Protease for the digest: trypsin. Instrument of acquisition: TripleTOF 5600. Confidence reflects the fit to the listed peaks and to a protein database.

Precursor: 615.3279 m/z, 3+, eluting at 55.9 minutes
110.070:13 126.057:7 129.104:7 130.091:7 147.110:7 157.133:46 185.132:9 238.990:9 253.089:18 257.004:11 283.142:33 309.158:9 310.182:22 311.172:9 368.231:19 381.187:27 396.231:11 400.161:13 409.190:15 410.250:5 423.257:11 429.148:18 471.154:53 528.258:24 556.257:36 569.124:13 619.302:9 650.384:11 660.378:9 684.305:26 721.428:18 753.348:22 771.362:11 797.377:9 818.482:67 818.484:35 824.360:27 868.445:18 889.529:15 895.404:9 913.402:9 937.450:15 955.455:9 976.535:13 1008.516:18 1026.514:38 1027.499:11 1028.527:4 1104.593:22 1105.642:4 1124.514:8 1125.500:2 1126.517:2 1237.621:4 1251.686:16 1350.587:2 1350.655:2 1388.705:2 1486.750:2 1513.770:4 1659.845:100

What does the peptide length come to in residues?
18 residues in total.

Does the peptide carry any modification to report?
No, nothing to report.

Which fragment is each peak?
  110.070 Imm-H
  129.104 y1-H2O
  157.133 a2
  185.132 b2
  283.142 internal PAN
  310.182 y2
  400.161 internal DHF
  423.257 y3
  650.384 y5
  721.428 y6
  818.482 y7
  868.445 b9
  889.529 y8
  937.450 b10-H2O
  955.455 b10
  976.535 y9
  1026.514 b11
  1104.593 y11
  1251.686 y12
  1388.705 y13
  1486.750 y14-NH3
  1659.845 y16

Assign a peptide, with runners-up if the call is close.
AIGVDHFGASAPANILYK
Match probability: 99%

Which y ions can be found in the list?
y2, y3, y5, y6, y7, y8, y9, y11, y12, y13 and y16.

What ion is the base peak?
The ion y16 gives the peak at m/z 1659.845; it corresponds to the last 16 residues (GVDHFGASAPANILYK), charge 1+.